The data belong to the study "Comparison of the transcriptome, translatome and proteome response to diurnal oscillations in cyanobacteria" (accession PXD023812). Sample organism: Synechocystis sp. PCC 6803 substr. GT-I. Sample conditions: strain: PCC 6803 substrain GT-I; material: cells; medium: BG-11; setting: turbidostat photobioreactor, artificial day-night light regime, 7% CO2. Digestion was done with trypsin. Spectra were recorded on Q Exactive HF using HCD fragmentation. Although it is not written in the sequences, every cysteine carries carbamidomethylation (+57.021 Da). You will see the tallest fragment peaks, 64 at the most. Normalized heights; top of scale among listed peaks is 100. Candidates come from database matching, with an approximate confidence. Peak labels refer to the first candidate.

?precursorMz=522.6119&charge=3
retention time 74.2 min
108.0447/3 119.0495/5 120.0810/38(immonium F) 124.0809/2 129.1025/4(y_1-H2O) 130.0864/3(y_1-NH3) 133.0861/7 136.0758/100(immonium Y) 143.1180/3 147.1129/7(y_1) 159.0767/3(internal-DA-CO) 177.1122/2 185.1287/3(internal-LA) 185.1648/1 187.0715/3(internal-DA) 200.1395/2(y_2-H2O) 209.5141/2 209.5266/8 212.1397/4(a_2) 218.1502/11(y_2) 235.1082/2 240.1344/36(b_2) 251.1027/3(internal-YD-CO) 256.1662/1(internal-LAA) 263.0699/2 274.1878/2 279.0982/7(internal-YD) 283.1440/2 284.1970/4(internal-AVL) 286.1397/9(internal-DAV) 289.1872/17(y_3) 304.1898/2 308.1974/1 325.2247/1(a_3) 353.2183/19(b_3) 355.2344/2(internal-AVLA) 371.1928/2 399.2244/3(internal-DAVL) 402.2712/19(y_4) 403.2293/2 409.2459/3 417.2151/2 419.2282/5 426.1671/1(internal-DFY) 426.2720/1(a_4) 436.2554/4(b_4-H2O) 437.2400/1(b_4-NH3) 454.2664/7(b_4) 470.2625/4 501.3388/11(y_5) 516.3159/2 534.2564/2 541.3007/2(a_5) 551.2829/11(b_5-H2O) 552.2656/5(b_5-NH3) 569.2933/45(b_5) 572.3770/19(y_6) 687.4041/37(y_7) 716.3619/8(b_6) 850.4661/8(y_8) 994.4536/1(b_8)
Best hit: (+26)-VNLTDFYDAVLAAK
How sure: 90%
Calculated mass: 1564.8137 Da; Precursor error: +0.1 ppm; Explained intensity: 87%; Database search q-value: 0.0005; Taxon: Synechocystis sp.